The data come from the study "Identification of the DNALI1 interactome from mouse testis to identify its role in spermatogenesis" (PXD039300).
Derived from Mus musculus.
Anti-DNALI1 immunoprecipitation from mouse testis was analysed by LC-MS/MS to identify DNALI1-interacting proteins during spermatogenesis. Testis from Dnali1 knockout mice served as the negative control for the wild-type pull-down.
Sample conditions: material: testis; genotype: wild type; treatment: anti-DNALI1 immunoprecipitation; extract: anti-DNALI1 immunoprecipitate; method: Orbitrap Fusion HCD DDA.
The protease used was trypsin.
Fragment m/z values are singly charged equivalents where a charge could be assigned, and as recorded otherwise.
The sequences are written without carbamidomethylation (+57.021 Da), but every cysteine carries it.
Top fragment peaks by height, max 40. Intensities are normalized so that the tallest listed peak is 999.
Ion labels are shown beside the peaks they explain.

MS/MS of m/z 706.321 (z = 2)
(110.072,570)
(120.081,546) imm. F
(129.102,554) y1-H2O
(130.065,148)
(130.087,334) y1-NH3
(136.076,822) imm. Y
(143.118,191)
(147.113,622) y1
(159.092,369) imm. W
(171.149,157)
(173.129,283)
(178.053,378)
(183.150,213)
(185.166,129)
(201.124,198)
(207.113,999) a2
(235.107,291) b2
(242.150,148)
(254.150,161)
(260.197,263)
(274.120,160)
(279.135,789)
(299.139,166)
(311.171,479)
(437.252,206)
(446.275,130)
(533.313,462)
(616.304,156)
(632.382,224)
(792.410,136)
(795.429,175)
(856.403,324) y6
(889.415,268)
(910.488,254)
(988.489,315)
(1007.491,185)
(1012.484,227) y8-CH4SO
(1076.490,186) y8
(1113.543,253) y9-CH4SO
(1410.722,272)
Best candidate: SFTGYYM(+15.99)NWVK
How sure: 60%
Close rivals: SFTGYYMNW(+15.99)VK [10%]
Positional isomers that this scan does not fully resolve.
Neutral mass: 1410.627 Da